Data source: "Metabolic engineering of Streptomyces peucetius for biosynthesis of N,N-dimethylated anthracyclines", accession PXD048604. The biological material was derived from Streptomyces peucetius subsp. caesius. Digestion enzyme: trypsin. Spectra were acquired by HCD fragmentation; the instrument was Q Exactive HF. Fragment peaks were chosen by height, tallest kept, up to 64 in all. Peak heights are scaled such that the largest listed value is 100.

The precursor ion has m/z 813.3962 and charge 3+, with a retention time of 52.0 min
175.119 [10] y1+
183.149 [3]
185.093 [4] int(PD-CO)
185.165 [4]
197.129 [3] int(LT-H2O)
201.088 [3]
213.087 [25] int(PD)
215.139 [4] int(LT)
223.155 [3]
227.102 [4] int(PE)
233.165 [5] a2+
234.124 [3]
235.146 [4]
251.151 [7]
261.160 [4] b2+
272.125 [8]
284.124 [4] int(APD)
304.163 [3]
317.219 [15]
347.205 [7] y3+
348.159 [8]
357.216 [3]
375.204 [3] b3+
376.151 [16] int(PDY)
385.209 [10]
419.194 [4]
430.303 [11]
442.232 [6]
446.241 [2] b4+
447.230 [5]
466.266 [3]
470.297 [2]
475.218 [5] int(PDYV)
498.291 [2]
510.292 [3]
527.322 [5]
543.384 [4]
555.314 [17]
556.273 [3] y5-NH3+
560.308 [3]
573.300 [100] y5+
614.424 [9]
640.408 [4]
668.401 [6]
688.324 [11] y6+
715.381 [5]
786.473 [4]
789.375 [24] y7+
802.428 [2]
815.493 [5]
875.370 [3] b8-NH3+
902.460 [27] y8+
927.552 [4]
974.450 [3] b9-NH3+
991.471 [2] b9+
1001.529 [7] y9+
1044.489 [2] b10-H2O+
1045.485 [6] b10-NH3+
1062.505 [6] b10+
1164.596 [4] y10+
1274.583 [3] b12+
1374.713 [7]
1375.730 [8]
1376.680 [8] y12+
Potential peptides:
* FLNAGQTC[+57.0215]VAPDYVLTDPETAR (99%)
Modified residues: carbamidomethylation on C8 | Chemical formula: C106H164N28O36S | Precursor error: +3.4 ppm | Intensity explained: 62% | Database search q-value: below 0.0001 | Stretches of unproven order: F1-L2, G5-V9, P11-D12, P18-E19, T20-A21